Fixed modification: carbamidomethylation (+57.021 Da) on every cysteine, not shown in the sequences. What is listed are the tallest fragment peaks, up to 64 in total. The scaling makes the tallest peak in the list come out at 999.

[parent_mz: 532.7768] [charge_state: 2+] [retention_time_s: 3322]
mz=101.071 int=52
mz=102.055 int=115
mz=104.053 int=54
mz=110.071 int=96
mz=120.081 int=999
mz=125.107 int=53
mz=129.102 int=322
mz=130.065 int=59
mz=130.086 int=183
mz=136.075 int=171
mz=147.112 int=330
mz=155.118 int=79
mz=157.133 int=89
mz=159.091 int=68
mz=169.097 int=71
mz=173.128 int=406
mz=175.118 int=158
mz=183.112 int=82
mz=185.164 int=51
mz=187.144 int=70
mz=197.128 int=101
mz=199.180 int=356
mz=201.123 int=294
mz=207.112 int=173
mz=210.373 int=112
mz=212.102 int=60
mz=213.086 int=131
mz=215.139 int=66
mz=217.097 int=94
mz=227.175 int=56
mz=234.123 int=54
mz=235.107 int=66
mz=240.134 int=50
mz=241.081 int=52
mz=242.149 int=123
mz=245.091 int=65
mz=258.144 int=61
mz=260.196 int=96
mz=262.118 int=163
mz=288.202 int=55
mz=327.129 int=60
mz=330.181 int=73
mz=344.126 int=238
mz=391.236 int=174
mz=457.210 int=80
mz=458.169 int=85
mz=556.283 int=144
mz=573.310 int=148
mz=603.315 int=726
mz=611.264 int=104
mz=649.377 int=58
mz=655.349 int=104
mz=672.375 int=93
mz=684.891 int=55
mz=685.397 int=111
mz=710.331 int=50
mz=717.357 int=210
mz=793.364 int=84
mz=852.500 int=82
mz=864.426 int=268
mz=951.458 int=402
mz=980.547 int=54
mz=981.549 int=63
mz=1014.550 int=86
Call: LSFNPDMLK (secure, 99%)
Elemental formula: C48H77N11O14S; Calculated monoisotopic mass: 1063.5372 Da; Precursor mass error: +1.7 ppm; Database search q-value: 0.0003; Protein match: Gamma-aminobutyric acid receptor subunit beta (LOC116302028, A0A6P8IJV7); Position in protein: 128-136; Order not fixed by the main ion series: P5-D6
Assigned peaks: immonium F (120.08) | y5 (603.32) | a2 (173.13) | y8 (951.46) | y1 (147.11) | y1-18 (129.10) | b2 (201.12) | y7 (864.43) | PDM internal (344.13) | y6 (717.36) | y1-17 (130.09) | y3 (391.24) | SF-28 internal (207.11) | FN internal (262.12) | PD internal (213.09) | y2 (260.20) | SF-18 internal (217.10) | NPDM internal (458.17) | b2-18 (183.11) | PDML internal (457.21) | b3-18 (330.18) | SF internal (235.11) | NP internal (212.10) | NPD internal (327.13) | immonium M (104.05) | FN-28 internal (234.12)

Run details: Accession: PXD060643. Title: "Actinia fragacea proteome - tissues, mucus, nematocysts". Organism: Actinia fragacea. Conditions of this sample: material: nematocysts; extract: SDT buffer protein extract, trypsin digest. Digest: trypsin. Mass spectrometer: Q Exactive HF.